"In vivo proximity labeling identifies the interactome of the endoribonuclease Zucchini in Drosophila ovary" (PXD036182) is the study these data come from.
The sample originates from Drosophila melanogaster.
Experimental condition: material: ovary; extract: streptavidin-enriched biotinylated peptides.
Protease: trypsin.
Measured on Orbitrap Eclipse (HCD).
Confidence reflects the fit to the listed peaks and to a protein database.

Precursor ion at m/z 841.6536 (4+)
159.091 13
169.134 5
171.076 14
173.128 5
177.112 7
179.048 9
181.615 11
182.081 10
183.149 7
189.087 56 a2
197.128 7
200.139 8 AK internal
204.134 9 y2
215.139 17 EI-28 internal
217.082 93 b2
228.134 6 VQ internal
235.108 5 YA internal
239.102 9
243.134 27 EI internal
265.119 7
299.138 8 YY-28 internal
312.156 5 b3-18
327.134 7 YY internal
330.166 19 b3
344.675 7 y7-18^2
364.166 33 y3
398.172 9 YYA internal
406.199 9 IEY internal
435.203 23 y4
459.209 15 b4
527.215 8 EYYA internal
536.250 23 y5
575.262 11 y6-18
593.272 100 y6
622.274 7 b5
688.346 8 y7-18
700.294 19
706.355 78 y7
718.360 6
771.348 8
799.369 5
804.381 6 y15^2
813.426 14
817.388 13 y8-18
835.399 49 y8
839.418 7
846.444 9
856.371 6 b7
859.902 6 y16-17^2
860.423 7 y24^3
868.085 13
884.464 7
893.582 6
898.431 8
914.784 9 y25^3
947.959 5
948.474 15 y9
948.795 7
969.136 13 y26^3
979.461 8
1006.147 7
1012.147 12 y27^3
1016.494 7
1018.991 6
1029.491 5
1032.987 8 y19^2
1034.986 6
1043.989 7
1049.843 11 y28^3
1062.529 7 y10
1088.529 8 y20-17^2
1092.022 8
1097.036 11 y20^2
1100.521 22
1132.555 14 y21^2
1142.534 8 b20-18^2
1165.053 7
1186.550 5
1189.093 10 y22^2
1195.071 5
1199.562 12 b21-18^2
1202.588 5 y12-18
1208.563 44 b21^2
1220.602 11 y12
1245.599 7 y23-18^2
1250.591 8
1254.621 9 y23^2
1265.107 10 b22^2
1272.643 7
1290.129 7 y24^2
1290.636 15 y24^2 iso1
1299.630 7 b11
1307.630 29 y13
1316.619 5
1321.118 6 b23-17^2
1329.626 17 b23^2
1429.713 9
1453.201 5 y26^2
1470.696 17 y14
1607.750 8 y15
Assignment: SEIEYYAMLAKTEVQHYSGTNIELGTAC[+57.0215]GK (99%)
Formula: C146H227N37O50S2; Intensity explained: 75%; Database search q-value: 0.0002; Neutral mass: 3362.585 Da